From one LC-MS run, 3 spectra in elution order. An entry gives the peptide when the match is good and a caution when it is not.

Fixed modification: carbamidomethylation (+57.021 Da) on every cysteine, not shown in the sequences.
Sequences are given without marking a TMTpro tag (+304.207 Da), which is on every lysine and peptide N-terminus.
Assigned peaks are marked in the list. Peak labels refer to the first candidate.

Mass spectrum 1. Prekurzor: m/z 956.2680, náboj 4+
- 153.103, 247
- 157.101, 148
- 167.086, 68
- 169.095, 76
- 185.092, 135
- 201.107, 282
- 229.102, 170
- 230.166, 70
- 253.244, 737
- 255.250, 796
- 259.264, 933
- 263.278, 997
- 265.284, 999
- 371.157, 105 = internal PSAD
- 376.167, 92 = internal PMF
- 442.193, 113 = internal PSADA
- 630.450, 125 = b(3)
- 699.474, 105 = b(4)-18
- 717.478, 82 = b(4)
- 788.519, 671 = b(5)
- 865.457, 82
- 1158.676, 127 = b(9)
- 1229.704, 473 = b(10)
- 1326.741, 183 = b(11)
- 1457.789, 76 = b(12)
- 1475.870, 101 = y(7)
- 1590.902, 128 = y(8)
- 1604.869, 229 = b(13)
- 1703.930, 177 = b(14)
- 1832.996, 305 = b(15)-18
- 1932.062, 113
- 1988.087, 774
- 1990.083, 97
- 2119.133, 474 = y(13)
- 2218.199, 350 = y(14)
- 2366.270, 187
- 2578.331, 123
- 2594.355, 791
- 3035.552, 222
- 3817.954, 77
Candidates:
  VIISAPSADAPMFVM[+15.9949]GVN[-17.0265]QDKYDNSLK - very low
  VIISAPSADAPMFVM[+15.9949]GVNQ[-17.0265]DKYDNSLK - very low
The fragments leave the site open.

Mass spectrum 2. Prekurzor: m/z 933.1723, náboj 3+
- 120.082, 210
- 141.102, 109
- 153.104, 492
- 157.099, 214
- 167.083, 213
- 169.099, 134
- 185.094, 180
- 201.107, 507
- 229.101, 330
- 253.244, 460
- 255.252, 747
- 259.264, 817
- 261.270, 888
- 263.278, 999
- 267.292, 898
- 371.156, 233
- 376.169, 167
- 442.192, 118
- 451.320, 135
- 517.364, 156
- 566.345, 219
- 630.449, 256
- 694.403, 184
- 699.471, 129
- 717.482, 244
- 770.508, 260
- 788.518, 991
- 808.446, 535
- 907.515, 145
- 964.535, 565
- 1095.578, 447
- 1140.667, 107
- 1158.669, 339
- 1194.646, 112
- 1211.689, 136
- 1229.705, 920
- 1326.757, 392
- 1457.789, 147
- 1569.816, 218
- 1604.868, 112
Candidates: none found

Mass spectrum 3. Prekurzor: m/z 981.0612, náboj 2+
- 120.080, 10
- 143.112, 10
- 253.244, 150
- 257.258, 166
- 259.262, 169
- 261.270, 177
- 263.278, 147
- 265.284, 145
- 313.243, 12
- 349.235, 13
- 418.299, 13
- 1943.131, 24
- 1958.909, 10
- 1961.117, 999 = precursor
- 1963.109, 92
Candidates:
  NTMALLAAN[+0.9840]NLLAGLR - very low
  NTMALLAANN[+0.9840]LLAGLR - very low
  N[+0.9840]TMALLAANNLLAGLR - very low

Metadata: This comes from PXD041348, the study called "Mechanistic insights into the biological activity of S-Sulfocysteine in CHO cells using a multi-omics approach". This sample is of Cricetulus griseus origin. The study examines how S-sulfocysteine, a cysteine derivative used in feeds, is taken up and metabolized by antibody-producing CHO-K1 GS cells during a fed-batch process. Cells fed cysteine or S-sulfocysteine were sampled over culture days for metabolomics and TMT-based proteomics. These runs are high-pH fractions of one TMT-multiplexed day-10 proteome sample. Sample conditions: run type: fraction series; strain: CHO-K1 GS; material: cells; extract: tryptic peptides, high pH reversed-phase fraction; fraction: fraction 4. Proteolytic enzyme: trypsin. Spectra were acquired on timsTOF Pro.